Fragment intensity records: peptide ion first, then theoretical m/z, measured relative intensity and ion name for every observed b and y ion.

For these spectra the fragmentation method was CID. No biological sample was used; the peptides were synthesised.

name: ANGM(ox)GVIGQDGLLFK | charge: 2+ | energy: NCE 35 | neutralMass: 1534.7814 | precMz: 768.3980
| Product m/z | Rel. Int. | label |
| :--- | :--- | :--- |
| 294.181 | 90 | y2 |
| 390.144 | 30 | b4 |
| 407.265 | 90 | y3 |
| 447.166 | 30 | b5 |
| 495.785 | 10 | y9²⁺ |
| 520.349 | 20 | y4 |
| 545.319 | 20 | y10²⁺ |
| 546.234 | 90 | b6 |
| 573.830 | 20 | y11²⁺ |
| 577.371 | 140 | y5 |
| 647.347 | 130 | y12²⁺ |
| 659.318 | 110 | b7 |
| 675.858 | 390 | y13²⁺ |
| 692.398 | 120 | y6 |
| 716.340 | 70 | b8 |
| 732.879 | 60 | y14²⁺ |
| 820.456 | 70 | y7 |
| 844.398 | 30 | b9 |
| 877.478 | 999 | y8 |
| 959.425 | 80 | b10 |
| 990.562 | 859 | y9 |
| 1016.447 | 10 | b11 |
| 1089.630 | 60 | y10 |
| 1129.531 | 40 | b12 |
| 1146.652 | 170 | y11 |
| 1242.615 | 90 | b13 |
| 1293.687 | 20 | y12 |
| 1350.709 | 20 | y13 |
| 1389.683 | 70 | b14 |
END

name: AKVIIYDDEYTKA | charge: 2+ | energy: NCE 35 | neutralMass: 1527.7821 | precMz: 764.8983
| Product m/z | Rel. Int. | label |
| :--- | :--- | :--- |
| 299.208 | 140 | b3 |
| 319.198 | 50 | y3 |
| 363.669 | 20 | y6²⁺ |
| 402.237 | 20 | b7²⁺ |
| 412.292 | 200 | b4 |
| 421.182 | 30 | y7²⁺ |
| 482.261 | 200 | y4 |
| 502.714 | 20 | y8²⁺ |
| 524.271 | 40 | b9²⁺ |
| 525.376 | 310 | b5 |
| 559.256 | 40 | y9²⁺ |
| 605.803 | 90 | b10²⁺ |
| 611.304 | 190 | y5 |
| 615.798 | 40 | y10²⁺ |
| 656.327 | 70 | b11²⁺ |
| 665.332 | 50 | y11²⁺ |
| 688.439 | 200 | b6 |
| 720.374 | 290 | b12²⁺ |
| 726.330 | 270 | y6 |
| 729.380 | 330 | y12²⁺ |
| 803.466 | 180 | b7 |
| 841.357 | 310 | y7 |
| 918.493 | 240 | b8 |
| 1004.421 | 999 | y8 |
| 1047.536 | 100 | b9 |
| 1117.505 | 759 | y9 |
| 1210.599 | 190 | b10 |
| 1230.589 | 569 | y10 |
| 1311.647 | 330 | b11 |
| 1329.657 | 480 | y11 |
END

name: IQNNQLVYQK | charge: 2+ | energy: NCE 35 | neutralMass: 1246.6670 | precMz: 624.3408
| Product m/z | Rel. Int. | label |
| :--- | :--- | :--- |
| 242.150 | 210 | b2 |
| 275.171 | 90 | y2 |
| 356.193 | 50 | b3 |
| 438.235 | 999 | y3 |
| 470.236 | 60 | b4 |
| 503.769 | 20 | y8²⁺ |
| 537.303 | 310 | y4 |
| 567.799 | 260 | y9²⁺ |
| 598.294 | 130 | b5 |
| 650.387 | 160 | y5 |
| 711.378 | 110 | b6 |
| 778.446 | 60 | y6 |
| 810.447 | 260 | b7 |
| 892.489 | 120 | y7 |
| 973.510 | 60 | b8 |
| 1006.532 | 999 | y8 |
| 1101.569 | 90 | b9 |
END

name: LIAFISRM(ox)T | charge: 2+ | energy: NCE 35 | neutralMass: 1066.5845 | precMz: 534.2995
| Product m/z | Rel. Int. | label |
| :--- | :--- | :--- |
| 227.175 | 260 | b2 |
| 255.621 | 20 | y4²⁺ |
| 267.101 | 40 | y2 |
| 298.213 | 200 | b3 |
| 312.163 | 20 | y5²⁺ |
| 385.697 | 30 | y6²⁺ |
| 401.253 | 40 | b7²⁺ |
| 421.215 | 160 | y7²⁺ |
| 423.202 | 170 | y3 |
| 445.281 | 320 | b4 |
| 474.770 | 420 | b8²⁺ |
| 477.758 | 60 | y8²⁺ |
| 510.234 | 539 | y4 |
| 558.365 | 220 | b5 |
| 623.318 | 480 | y5 |
| 645.397 | 90 | b6 |
| 770.387 | 360 | y6 |
| 801.498 | 140 | b7 |
| 841.424 | 999 | y7 |
| 948.534 | 30 | b8 |
| 954.508 | 20 | y8 |
END

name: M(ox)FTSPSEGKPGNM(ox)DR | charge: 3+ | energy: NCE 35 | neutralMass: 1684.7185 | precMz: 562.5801
| Product m/z | Rel. Int. | label |
| :--- | :--- | :--- |
| 175.119 | 20 | y1 |
| 295.111 | 260 | b2 |
| 353.153 | 90 | y6²⁺ |
| 396.159 | 60 | b3 |
| 417.200 | 10 | y7²⁺ |
| 445.711 | 130 | y8²⁺ |
| 483.191 | 30 | b4 |
| 491.221 | 10 | b9²⁺ |
| 510.232 | 20 | y9²⁺ |
| 551.224 | 150 | y4 |
| 553.748 | 130 | y10²⁺ |
| 602.275 | 390 | y11²⁺ |
| 608.246 | 10 | y5 |
| 645.791 | 539 | y12²⁺ |
| 696.315 | 999 | y13²⁺ |
| 705.298 | 200 | y6 |
| 756.311 | 20 | b14²⁺ |
| 769.849 | 120 | y14²⁺ |
| 796.318 | 20 | b7 |
END

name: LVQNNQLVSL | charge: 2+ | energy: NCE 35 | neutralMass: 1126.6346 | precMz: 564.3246
| Product m/z | Rel. Int. | label |
| :--- | :--- | :--- |
| 213.160 | 50 | b2 |
| 219.134 | 749 | y2 |
| 318.202 | 125 | y3 |
| 341.218 | 75 | b3 |
| 431.286 | 275 | y4 |
| 455.261 | 425 | b4 |
| 569.304 | 50 | b5 |
| 673.388 | 50 | y6 |
| 697.363 | 325 | b6 |
| 787.431 | 75 | y7 |
| 810.447 | 225 | b7 |
| 909.515 | 999 | b8 |
| 996.547 | 200 | b9 |
| 1014.558 | 50 | y9 |
END

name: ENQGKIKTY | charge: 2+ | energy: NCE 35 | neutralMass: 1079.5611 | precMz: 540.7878
| Product m/z | Rel. Int. | label |
| :--- | :--- | :--- |
| 182.081 | 183 | y1 |
| 244.093 | 64 | b2 |
| 279.138 | 21 | b5²⁺ |
| 283.129 | 730 | y2 |
| 335.680 | 32 | b6²⁺ |
| 355.216 | 86 | y6²⁺ |
| 372.151 | 54 | b3 |
| 399.727 | 54 | b7²⁺ |
| 411.224 | 817 | y3 |
| 419.245 | 226 | y7²⁺ |
| 429.173 | 32 | b4 |
| 450.251 | 999 | b8²⁺ |
| 476.267 | 419 | y8²⁺ |
| 524.308 | 290 | y4 |
| 557.268 | 64 | b5 |
| 652.403 | 398 | y5 |
| 670.352 | 290 | b6 |
| 709.424 | 516 | y6 |
| 798.447 | 677 | b7 |
| 837.483 | 129 | y7 |
| 899.495 | 75 | b8 |
END

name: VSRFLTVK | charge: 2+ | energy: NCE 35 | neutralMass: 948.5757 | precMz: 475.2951
| Product m/z | Rel. Int. | label |
| :--- | :--- | :--- |
| 147.113 | 160 | y1 |
| 187.108 | 10 | b2 |
| 246.181 | 120 | y2 |
| 302.184 | 10 | b5²⁺ |
| 343.209 | 100 | b3 |
| 347.229 | 120 | y3 |
| 352.708 | 30 | b6²⁺ |
| 382.245 | 30 | y6²⁺ |
| 402.242 | 30 | b7²⁺ |
| 425.761 | 420 | y7²⁺ |
| 460.313 | 60 | y4 |
| 490.277 | 30 | b4 |
| 603.361 | 200 | b5 |
| 607.381 | 70 | y5 |
| 704.409 | 410 | b6 |
| 763.482 | 30 | y6 |
| 803.477 | 999 | b7 |
| 850.515 | 30 | y7 |
END

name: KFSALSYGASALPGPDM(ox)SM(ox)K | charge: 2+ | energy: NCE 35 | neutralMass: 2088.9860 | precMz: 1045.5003
| Product m/z | Rel. Int. | label |
| :--- | :--- | :--- |
| 528.216 | 48 | y4 |
| 547.324 | 32 | b5 |
| 634.356 | 32 | b6 |
| 740.295 | 32 | y6 |
| 797.317 | 113 | y7 |
| 854.441 | 32 | b8 |
| 894.370 | 854 | y8 |
| 898.930 | 32 | b18²⁺ |
| 907.919 | 16 | y18²⁺ |
| 925.478 | 113 | b9 |
| 972.448 | 32 | b19²⁺ |
| 981.453 | 322 | y19²⁺ |
| 1007.454 | 161 | y9 |
| 1012.510 | 97 | b10 |
| 1078.491 | 48 | y10 |
| 1083.547 | 177 | b11 |
| 1165.523 | 113 | y11 |
| 1196.631 | 999 | b12 |
| 1236.560 | 48 | y12 |
| 1293.581 | 145 | y13 |
| 1350.705 | 32 | b14 |
| 1456.645 | 64 | y14 |
| 1543.677 | 81 | y15 |
| 1562.785 | 81 | b16 |
END

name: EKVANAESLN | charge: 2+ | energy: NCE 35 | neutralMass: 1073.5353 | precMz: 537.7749
| Product m/z | Rel. Int. | label |
| :--- | :--- | :--- |
| 246.145 | 182 | y2 |
| 333.177 | 363 | y3 |
| 357.213 | 182 | b3 |
| 371.690 | 182 | b7²⁺ |
| 415.206 | 91 | b8²⁺ |
| 428.250 | 908 | b4 |
| 462.219 | 726 | y4 |
| 471.748 | 545 | b9²⁺ |
| 473.254 | 454 | y9²⁺ |
| 613.330 | 545 | b6 |
| 647.299 | 454 | y6 |
| 718.337 | 182 | y7 |
| 742.373 | 726 | b7 |
| 817.405 | 363 | y8 |
| 829.405 | 272 | b8 |
| 942.489 | 999 | b9 |
END

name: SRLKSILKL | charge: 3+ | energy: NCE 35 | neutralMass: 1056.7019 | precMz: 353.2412
| Product m/z | Rel. Int. | label |
| :--- | :--- | :--- |
| 132.102 | 139 | y1 |
| 243.163 | 202 | b4²⁺ |
| 244.140 | 164 | b2 |
| 260.197 | 89 | y2 |
| 286.679 | 266 | b5²⁺ |
| 343.221 | 114 | b6²⁺ |
| 357.224 | 114 | b3 |
| 373.281 | 708 | y3 |
| 399.763 | 51 | b7²⁺ |
| 407.792 | 63 | y7²⁺ |
| 463.811 | 999 | b8²⁺ |
| 485.319 | 974 | b4 |
| 486.365 | 417 | y4 |
| 572.352 | 25 | b5 |
| 573.397 | 215 | y5 |
| 685.436 | 25 | b6 |
| 701.492 | 25 | y6 |
| 798.520 | 76 | b7 |
END

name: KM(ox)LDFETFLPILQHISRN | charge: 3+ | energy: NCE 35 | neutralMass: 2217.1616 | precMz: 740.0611
| Product m/z | Rel. Int. | label |
| :--- | :--- | :--- |
| 289.162 | 28 | y2 |
| 313.672 | 55 | y5²⁺ |
| 376.194 | 180 | y3 |
| 377.701 | 42 | y6²⁺ |
| 434.243 | 69 | y7²⁺ |
| 441.207 | 28 | b7²⁺ |
| 489.278 | 180 | y4 |
| 490.785 | 28 | y8²⁺ |
| 504.249 | 69 | b4 |
| 514.742 | 42 | b8²⁺ |
| 539.312 | 486 | y9²⁺ |
| 571.284 | 83 | b9²⁺ |
| 595.854 | 139 | y10²⁺ |
| 619.810 | 97 | b10²⁺ |
| 626.337 | 375 | y5 |
| 651.317 | 42 | b5 |
| 669.388 | 55 | y11²⁺ |
| 676.352 | 125 | b11²⁺ |
| 719.912 | 166 | y12²⁺ |
| 754.395 | 319 | y6 |
| 780.360 | 55 | b6 |
| 784.433 | 69 | y13²⁺ |
| 796.923 | 28 | b13²⁺ |
| 857.967 | 222 | y14²⁺ |
| 865.453 | 166 | b14²⁺ |
| 867.480 | 278 | y7 |
| 881.407 | 153 | b7 |
| 915.481 | 153 | y15²⁺ |
| 921.995 | 291 | b15²⁺ |
| 965.511 | 111 | b16²⁺ |
| 972.023 | 236 | y16²⁺ |
| 980.564 | 111 | y8 |
| 1028.476 | 347 | b8 |
| 1043.561 | 194 | b17²⁺ |
| 1045.541 | 486 | y17²⁺ |
| 1077.616 | 999 | y9 |
| 1141.560 | 361 | b9 |
| 1190.700 | 42 | y10 |
| 1351.697 | 42 | b11 |
| 1592.839 | 28 | b13 |
END

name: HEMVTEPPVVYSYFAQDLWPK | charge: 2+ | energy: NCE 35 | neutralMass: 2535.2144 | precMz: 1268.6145
| Product m/z | Rel. Int. | label |
| :--- | :--- | :--- |
| 497.218 | 60 | b4 |
| 543.329 | 20 | y4 |
| 598.265 | 30 | b5 |
| 709.343 | 150 | y11²⁺ |
| 727.308 | 350 | b6 |
| 824.361 | 10 | b7 |
| 857.452 | 20 | y7 |
| 905.464 | 70 | y15²⁺ |
| 1004.520 | 30 | y8 |
| 1020.482 | 60 | b9 |
| 1053.996 | 20 | b18²⁺ |
| 1119.550 | 70 | b10 |
| 1147.035 | 40 | b19²⁺ |
| 1167.583 | 10 | y9 |
| 1195.562 | 10 | b20²⁺ |
| 1254.615 | 30 | y10 |
| 1282.614 | 20 | b11 |
| 1417.679 | 100 | y11 |
| 1516.747 | 70 | y12 |
| 1532.709 | 20 | b13 |
| 1679.777 | 20 | b14 |
| 1712.868 | 40 | y14 |
| 1750.815 | 10 | b15 |
| 1809.921 | 999 | y15 |
| 1938.964 | 70 | y16 |
| 1993.900 | 40 | b17 |
END